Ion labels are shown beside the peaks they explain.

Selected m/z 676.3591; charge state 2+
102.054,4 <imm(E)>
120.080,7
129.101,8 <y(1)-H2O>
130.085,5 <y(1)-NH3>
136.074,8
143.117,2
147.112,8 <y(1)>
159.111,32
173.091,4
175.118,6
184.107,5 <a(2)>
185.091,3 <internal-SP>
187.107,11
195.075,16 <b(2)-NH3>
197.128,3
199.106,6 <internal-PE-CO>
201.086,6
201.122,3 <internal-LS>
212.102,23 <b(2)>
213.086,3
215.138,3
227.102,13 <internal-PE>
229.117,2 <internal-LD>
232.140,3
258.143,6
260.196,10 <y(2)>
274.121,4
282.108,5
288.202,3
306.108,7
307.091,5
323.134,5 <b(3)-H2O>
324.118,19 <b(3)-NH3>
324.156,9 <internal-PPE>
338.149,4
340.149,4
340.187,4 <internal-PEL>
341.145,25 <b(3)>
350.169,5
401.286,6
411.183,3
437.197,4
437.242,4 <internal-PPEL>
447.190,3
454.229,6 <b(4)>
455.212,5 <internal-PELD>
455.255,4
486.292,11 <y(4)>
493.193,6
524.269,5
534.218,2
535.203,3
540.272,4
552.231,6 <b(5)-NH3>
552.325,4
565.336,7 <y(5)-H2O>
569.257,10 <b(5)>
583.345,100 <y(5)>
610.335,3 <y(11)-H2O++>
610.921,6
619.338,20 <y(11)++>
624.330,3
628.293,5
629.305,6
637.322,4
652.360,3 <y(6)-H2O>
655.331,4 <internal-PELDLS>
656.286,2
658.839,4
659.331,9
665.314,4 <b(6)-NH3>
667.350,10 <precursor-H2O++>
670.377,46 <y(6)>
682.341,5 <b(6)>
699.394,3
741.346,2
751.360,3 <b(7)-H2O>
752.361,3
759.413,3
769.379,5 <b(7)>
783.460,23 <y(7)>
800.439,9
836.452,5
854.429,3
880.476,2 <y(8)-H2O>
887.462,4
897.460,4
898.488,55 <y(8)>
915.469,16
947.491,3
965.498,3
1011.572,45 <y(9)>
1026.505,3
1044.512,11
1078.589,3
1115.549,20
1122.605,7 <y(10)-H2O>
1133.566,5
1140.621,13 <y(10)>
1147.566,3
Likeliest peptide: NPELDLSPPELK
Conf.: 99%
Could also be: n/a
Modifications: none; Elemental formula: C60H98N14O21; Calculated monoisotopic mass: 1350.7031 Da; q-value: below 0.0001; Organism: Pisum sativum; Neutral mass: 1350.704 Da

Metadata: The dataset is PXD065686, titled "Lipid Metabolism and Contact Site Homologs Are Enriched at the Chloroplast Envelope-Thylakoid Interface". Sample source (organism): Lathyrus oleraceus. Sample conditions: material: chloroplast membrane fraction; extract: sucrose gradient membrane fraction, in-gel tryptic digest. The peptides come from proteins digested with trypsin. Which instrument? Orbitrap Eclipse.